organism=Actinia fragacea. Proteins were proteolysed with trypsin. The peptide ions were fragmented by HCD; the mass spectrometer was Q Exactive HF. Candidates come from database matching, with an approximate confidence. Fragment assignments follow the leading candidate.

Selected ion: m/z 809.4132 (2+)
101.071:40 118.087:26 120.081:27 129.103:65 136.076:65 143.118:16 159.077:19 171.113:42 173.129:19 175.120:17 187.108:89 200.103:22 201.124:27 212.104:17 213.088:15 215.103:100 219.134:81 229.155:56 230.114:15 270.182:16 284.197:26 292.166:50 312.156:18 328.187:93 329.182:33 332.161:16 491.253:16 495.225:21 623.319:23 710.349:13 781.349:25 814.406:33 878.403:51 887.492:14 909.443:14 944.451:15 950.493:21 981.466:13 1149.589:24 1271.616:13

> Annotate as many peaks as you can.
118.087 → y1 +V
219.134 → y2 +T
215.103 → b2 +DV
328.187 → b3 +I
491.253 → b4 +Y
950.493 → b8
1271.616 → b11 +YSA
201.124 → y2-H2O
329.182 → y3-H2O
981.466 → y9-H2O
187.108 → a2
159.077 → int. SA
200.103 → int. AQ
212.104 → int. QT-H2O
230.114 → int. QT
292.166 → int. YK
332.161 → int. PSF
495.225 → int. PSFY
101.071 → imm. Q
120.081 → imm. F
136.076 → imm. Y

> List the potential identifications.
{"DVIYKPSFYSAQTV": "99%"}